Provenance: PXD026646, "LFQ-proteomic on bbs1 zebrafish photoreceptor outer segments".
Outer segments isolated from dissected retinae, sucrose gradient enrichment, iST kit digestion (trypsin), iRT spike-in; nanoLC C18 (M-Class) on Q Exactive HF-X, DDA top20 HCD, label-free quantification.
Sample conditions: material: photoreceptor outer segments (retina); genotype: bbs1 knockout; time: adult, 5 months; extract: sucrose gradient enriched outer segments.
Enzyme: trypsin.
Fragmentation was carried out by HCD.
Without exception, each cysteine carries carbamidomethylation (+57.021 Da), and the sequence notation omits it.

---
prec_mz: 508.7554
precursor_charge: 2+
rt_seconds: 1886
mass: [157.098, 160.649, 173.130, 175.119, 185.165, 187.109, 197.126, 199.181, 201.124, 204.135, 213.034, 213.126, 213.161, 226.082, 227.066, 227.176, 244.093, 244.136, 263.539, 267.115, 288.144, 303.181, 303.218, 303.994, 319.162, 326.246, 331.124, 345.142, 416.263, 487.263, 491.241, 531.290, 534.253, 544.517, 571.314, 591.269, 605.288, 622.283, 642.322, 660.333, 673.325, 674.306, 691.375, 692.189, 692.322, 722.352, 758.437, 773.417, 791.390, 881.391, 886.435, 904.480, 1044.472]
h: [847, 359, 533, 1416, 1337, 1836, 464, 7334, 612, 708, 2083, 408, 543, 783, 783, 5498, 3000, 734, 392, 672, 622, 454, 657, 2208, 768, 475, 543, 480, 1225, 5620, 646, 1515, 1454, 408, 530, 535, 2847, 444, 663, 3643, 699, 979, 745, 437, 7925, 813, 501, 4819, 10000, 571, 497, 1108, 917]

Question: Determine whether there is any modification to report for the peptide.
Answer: No modification to report.

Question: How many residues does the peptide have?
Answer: Length: 8 residues.

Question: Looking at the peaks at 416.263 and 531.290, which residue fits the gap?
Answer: The separation is 115.027, consistent with aspartate (D) at residue mass 115.027.

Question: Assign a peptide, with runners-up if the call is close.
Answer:
1) DQLEDIQR (high)

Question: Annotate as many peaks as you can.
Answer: 175.119 -> y1; 226.082 -> b2-H2O; 227.066 -> b2-NH3; 244.093 -> b2; 303.181 -> y2; 416.263 -> y3; 531.290 -> y4; 642.322 -> y5-H2O; 660.333 -> y5; 773.417 -> y6

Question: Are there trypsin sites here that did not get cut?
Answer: Missed cleavages: none.

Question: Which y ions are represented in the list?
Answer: y1, y2, y3, y4, y5 and y6.

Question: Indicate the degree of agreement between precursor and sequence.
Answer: The expected m/z is 508.7540, making the error +2.8 ppm.

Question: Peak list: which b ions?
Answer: b2.